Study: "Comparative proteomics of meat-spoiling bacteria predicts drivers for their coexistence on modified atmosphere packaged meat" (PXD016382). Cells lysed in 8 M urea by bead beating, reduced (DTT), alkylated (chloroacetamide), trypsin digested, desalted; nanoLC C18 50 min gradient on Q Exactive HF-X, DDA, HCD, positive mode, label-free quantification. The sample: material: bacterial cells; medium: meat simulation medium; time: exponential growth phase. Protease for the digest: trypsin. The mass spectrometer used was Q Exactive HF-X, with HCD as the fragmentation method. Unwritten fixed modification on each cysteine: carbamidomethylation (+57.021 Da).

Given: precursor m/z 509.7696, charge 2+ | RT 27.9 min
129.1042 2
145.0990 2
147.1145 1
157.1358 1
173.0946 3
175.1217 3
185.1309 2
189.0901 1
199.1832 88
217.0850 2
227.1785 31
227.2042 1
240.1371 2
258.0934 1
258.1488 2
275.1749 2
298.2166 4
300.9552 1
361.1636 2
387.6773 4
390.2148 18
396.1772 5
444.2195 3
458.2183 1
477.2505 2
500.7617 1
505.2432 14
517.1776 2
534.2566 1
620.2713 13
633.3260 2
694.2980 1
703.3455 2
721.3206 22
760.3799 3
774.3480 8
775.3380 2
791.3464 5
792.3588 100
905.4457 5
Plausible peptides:
1) LIATDDGSAR (0.99)
Chemical formula: C41H71N13O17 | Calculated monoisotopic mass: 1017.5091 Da | Protein match: Aminopeptidase (CKN69_01890, A0A2R7ZYV4) | Protein positions: 307-316 | Organism: Carnobacterium divergens | Measured neutral mass: 1017.525 Da | Order taken from the database: G7-A9
Assigned peaks: [(175.1217, "y1"), (390.2148, "y4"), (505.2432, "y5"), (620.2713, "y6"), (721.3206, "y7"), (361.1636, "y7^2+"), (792.3588, "y8"), (905.4457, "y9"), (227.1785, "b2"), (298.2166, "b3"), (774.3480, "y8-18"), (775.3380, "y8-17"), (387.6773, "y8-18^2+"), (444.2195, "y9-18^2+"), (199.1832, "a2"), (500.7617, "parent-18^2+"), (145.0990, "int. AT-28"), (157.1358, "int. IA-28"), (173.0946, "int. AT"), (185.1309, "int. IA"), (189.0901, "int. TD-28"), (217.0850, "int. TD")]